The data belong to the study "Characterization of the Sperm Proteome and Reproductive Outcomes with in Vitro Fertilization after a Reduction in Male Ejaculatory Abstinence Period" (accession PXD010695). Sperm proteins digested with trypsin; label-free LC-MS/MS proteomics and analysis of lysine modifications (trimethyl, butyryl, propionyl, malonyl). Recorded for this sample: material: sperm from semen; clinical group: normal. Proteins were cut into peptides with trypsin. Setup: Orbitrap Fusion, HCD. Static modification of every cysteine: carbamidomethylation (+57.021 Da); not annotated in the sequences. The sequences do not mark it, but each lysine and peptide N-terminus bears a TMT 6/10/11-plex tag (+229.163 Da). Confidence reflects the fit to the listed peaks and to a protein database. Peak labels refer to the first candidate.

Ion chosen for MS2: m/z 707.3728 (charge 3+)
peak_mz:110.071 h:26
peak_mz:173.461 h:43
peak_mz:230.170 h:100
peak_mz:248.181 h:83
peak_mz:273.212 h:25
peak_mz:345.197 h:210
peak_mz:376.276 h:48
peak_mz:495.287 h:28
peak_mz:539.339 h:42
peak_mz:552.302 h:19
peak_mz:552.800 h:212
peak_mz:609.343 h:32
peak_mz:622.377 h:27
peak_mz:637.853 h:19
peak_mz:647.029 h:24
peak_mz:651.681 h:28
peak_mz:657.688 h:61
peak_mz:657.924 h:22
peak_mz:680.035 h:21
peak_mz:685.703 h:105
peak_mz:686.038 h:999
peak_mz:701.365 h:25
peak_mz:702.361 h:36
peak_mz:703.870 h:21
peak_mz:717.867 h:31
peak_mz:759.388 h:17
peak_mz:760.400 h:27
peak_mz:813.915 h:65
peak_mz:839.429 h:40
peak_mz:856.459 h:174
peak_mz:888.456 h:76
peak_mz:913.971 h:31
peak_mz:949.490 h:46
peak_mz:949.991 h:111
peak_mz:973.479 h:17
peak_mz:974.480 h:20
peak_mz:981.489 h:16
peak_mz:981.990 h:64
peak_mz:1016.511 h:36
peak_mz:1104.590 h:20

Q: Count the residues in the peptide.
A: Its length is 12 residues.

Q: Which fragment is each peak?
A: intact tag at 230.170; b1 at 345.197; y1 at 376.276; b5²⁺ at 495.287; y2 at 539.339; b6²⁺ at 552.800; b7²⁺ at 609.343; y3-CH4SO at 622.377; b8²⁺ at 637.853; precursor-CH4SO³⁺ at 686.038; precursor-H2O³⁺ at 701.365; b9²⁺ at 717.867; y5-CH4SO at 839.429; y11-CH4SO²⁺ at 856.459; y11²⁺ at 888.456; y6 at 1016.511; b6 at 1104.590

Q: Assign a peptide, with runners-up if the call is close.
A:
#1 N[Deamidated]GKTEDLGCM[Oxidation]YK, probability 99%

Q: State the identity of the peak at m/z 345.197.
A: m/z 345.197 is due to b1, that is, the first residue (N), charge 1+.

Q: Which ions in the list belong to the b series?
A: b1, b5, b6, b7, b8 and b9.

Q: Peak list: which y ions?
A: y1, y2, y6 and y11.